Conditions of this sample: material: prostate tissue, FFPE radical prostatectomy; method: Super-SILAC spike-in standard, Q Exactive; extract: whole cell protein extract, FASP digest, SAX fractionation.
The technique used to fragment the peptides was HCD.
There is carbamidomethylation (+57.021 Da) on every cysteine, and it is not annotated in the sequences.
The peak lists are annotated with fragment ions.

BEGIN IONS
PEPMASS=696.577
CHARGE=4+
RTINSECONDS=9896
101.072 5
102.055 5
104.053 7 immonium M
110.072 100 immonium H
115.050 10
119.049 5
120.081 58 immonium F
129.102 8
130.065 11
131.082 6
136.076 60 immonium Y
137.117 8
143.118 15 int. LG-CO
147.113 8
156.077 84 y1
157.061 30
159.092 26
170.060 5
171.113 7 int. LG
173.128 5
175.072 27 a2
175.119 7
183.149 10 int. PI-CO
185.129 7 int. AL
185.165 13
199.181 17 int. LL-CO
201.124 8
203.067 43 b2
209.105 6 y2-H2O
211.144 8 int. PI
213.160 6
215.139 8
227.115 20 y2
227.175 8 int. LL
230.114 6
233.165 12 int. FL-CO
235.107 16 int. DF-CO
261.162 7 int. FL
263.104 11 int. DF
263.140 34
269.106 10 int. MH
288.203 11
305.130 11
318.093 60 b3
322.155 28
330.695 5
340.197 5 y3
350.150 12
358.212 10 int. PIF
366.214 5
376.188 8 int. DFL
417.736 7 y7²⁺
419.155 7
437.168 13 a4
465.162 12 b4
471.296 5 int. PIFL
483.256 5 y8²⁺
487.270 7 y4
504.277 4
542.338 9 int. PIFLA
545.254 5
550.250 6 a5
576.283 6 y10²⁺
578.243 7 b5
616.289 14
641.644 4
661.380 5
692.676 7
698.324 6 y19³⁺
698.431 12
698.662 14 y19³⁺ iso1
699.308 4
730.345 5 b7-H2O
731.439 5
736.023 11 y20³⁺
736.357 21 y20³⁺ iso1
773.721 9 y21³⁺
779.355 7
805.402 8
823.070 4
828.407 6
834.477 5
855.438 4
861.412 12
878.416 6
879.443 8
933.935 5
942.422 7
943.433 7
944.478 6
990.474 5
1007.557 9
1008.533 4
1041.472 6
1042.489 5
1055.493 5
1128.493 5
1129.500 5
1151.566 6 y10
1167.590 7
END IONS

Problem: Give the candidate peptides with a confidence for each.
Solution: SDDFLLGNHGYDNALADMHPIFLAH [firm]

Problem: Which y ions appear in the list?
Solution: y1, y2, y3, y4, y7, y8, y10, y19, y20 and y21.

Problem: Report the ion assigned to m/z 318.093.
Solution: The ion b3 gives the peak at m/z 318.093; it corresponds to the first 3 residues (SDD), charge 1+.